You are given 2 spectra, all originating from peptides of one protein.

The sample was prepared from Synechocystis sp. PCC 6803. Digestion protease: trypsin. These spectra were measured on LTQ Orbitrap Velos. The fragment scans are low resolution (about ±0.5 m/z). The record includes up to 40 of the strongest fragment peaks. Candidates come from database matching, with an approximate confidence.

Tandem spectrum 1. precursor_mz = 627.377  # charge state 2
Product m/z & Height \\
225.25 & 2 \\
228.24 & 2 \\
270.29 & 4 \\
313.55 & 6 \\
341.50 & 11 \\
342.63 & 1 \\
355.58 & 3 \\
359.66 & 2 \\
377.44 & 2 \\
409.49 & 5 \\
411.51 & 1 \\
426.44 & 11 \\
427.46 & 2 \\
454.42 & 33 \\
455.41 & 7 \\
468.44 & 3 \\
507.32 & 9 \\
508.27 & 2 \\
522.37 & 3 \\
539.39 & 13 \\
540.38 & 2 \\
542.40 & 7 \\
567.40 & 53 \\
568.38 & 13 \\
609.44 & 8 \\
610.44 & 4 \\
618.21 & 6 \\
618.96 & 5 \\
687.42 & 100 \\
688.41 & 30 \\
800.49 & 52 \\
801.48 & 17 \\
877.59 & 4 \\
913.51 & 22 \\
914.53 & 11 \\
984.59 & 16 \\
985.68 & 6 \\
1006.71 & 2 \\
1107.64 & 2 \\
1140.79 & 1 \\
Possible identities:
- IGVALLPNVETK | 0.99
Peak assignments: b3 = 270.29, y3 = 377.44, a5 = 426.44, b5 = 454.42, b5 isotope = 455.41, a6 = 539.39, y10++ = 542.40, b6 = 567.40, b6 isotope = 568.38, y6 = 687.42, y6 isotope = 688.41, y7 = 800.49, y7 isotope = 801.48, b9 = 877.59, y8 = 913.51, y8 isotope = 914.53, y9 = 984.59, y9 isotope = 985.68, b10 = 1006.71, b11 = 1107.64

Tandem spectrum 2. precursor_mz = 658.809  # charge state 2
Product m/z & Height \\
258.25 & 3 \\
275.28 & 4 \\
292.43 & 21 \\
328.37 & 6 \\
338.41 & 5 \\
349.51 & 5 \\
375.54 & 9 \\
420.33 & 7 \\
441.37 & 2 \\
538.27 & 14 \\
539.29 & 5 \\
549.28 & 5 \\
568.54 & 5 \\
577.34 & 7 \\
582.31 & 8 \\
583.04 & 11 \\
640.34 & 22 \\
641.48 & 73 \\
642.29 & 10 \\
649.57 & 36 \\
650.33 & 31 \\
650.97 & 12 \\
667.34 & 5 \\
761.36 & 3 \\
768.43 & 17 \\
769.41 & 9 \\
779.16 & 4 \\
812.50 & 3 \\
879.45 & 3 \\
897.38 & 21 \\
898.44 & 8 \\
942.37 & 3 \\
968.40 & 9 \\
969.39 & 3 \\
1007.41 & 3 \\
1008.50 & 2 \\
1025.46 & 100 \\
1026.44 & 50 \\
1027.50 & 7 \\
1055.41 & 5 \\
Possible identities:
- YQGAETEYSIR | 0.99
Peak assignments: b2-NH3 = 275.28, b2 = 292.43, y3 or y6-H2O++ = 375.54, b4 = 420.33, y4 = 538.27, y4 isotope = 539.29, b5 = 549.28, y10++ = 577.34, precursor-H2O++ = 649.57, y5 = 667.34, b7-H2O = 761.36, y6 = 768.43, y6 isotope = 769.41, b7 = 779.16, y7-H2O = 879.45, y7 = 897.38, y7 isotope = 898.44, b8 = 942.37, y8 = 968.40, y8 isotope = 969.39, y9-H2O = 1007.41, y9 = 1025.46, y9 isotope = 1026.44

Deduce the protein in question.
Putative zinc metalloprotease slr1821 (slr1821, P73714).

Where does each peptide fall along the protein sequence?
YQGAETEYSIR (49-59), IGVALLPNVETK (208-219).

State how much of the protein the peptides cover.
23 out of 366 residues (6%).